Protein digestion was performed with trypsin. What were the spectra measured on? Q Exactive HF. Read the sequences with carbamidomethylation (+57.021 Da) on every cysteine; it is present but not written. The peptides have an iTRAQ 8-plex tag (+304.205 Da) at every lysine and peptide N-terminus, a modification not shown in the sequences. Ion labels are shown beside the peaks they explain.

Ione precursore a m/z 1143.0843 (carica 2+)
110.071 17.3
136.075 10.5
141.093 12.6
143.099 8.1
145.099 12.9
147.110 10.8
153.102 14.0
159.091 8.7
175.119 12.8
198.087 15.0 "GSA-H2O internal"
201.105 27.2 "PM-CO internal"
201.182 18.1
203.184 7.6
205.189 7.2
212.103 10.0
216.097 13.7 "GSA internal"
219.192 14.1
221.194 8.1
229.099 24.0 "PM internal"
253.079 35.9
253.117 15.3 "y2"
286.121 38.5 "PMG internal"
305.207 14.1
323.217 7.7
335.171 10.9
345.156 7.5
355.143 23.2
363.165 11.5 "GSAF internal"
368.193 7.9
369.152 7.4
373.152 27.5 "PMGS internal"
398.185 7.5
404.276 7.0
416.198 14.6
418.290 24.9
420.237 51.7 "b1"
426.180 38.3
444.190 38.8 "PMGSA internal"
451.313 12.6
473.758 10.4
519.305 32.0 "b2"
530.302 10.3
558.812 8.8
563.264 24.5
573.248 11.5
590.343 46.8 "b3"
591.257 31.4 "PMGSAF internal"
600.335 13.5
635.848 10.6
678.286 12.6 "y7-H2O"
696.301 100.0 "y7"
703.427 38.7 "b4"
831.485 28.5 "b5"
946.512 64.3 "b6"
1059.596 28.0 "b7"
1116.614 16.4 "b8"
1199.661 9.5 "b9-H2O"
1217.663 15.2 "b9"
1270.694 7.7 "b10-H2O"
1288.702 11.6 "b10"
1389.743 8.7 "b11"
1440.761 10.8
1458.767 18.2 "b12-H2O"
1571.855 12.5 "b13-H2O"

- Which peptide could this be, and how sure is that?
  1. DVALQDLGTATSIPMGSAFS (99%)

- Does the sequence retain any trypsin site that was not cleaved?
  No missed cleavages.